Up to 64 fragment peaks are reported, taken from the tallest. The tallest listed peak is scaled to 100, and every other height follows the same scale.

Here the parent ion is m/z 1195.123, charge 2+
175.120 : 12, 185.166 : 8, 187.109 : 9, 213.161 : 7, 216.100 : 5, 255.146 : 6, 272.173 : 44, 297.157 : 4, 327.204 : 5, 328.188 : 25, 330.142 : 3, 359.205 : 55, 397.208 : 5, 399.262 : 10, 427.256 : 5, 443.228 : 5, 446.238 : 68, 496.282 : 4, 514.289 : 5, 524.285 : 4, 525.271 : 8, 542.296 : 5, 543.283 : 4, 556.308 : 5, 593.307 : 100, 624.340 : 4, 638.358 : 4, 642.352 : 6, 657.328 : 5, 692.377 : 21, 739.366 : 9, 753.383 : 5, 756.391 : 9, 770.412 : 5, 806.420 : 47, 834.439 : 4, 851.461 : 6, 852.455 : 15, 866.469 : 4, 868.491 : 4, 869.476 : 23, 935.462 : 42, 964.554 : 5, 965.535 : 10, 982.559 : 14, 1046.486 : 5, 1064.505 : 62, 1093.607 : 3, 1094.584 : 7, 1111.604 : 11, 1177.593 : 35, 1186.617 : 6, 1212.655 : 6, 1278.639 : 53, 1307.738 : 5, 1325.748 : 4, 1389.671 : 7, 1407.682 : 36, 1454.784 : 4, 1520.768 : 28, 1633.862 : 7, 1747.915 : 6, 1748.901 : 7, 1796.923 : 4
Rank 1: VLN(deam)VSQNLLETLEENVFSSPR
Assignment confidence: near certain, 99%
Competing matches: none close
Formula: C104H169N27O37
Monoisotopic mass: 2388.2173 Da
Protein match: Leucine-rich repeat and immunoglobulin-like domain-containing nogo receptor-interacting protein 2 (LINGO2, Q7L985)
Position in protein: 325-345
Organism: Homo sapiens
Fragment annotation:
175.120	y1
185.166	a2
187.109	internal VS
213.161	b2
216.100	internal SQ
255.146	y2-NH3
272.173	y2
328.188	b3
330.142	internal SQN
359.205	y3
399.262	a4
427.256	b4
443.228	internal SQNL
446.238	y4
496.282	b5-H2O
514.289	b5
593.307	y5
624.340	b6-H2O
642.352	b6
692.377	y6
739.366	b7-NH3
756.391	b7
806.420	y7
851.461	b8-H2O
852.455	b8-NH3
869.476	b8
935.462	y8
964.554	b9-H2O
965.535	b9-NH3
982.559	b9
1046.486	y9-H2O
1064.505	y9
1094.584	b10-NH3
1111.604	b10
1177.593	y10
1186.617	precursor-NH3²⁺
1212.655	b11
1278.639	y11
1307.738	b12-H2O
1325.748	b12
1389.671	y12-H2O
1407.682	y12
1454.784	b13
1520.768	y13
1633.862	y14
1796.923	b16

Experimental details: Sample organism: Homo sapiens. The protease used was trypsin. These are HCD spectra.